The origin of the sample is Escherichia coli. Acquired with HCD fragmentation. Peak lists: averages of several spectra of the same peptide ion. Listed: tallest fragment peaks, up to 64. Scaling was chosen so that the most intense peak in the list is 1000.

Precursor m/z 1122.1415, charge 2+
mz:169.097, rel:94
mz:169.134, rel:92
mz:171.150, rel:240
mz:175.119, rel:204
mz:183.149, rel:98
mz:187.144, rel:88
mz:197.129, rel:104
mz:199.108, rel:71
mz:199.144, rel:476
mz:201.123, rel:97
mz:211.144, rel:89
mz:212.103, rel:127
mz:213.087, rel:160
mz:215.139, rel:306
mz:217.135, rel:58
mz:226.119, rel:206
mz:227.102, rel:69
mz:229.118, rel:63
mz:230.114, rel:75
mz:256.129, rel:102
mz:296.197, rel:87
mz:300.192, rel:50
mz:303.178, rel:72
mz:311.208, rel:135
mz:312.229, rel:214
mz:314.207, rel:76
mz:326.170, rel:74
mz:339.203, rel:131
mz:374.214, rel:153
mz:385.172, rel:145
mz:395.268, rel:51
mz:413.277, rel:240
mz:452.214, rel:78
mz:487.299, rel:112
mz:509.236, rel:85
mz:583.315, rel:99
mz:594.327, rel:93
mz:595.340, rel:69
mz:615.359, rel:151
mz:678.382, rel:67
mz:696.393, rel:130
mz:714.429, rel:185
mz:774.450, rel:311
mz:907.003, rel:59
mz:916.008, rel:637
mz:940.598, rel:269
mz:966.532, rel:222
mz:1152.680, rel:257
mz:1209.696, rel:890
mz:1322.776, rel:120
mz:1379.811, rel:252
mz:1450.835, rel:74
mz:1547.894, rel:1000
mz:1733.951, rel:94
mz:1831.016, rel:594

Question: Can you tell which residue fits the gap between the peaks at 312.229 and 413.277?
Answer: The observed gap, 101.048, agrees with the residue mass of threonine (T), 101.048.

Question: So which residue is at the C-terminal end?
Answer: Arginine (R)

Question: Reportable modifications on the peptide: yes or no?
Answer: No, there is none to report.

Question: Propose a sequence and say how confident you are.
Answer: VVITPGEPAGIGPDLIVQLAQR
Probability correct: 0.99

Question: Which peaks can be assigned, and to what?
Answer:
mz,ion
169.097,int(PA)
171.150,a2+
175.119,y1+
187.144,int(IT-CO)
197.129,int(IT-H2O)
199.108,int(TP)
199.144,b2+
201.123,int(DL-CO)
213.087,int(PD)
215.139,int(IT)
226.119,int(PAG)
227.102,int(EP)
229.118,int(DL)
256.129,int(TPG)
296.197,int(VIT-H2O)
303.178,y2+
312.229,b3+
314.207,int(VIT)
326.170,int(PDL)
339.203,int(PAGI)
374.214,y3+
385.172,int(TPGE)
395.268,b4-H2O+
413.277,b4+
452.214,int(PGEPA)
487.299,y4+
509.236,int(PGEPAG)
615.359,y5+
678.382,b7-H2O+
696.393,b7+
714.429,y6+
774.450,y15++
907.003,y18-H2O++
916.008,y18++
940.598,y8+
966.532,y19++
1152.680,y10+
1209.696,y11+
1322.776,y12+
1379.811,y13+
1450.835,y14+
1547.894,y15+
1733.951,y17+
1831.016,y18+

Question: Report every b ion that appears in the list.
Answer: b2, b3, b4 and b7.

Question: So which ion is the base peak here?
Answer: The peak at m/z 1547.894 is assigned to y15+, which represents the last 15 residues (PAGIGPDLIVQLAQR), charge 1+.

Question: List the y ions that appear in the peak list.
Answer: y1, y2, y3, y4, y5, y6, y8, y10, y11, y12, y13, y14, y15, y17, y18 and y19.

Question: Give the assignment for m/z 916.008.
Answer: The m/z 916.008 peak is y18++, meaning the last 18 residues (PGEPAGIGPDLIVQLAQR), charge 2+.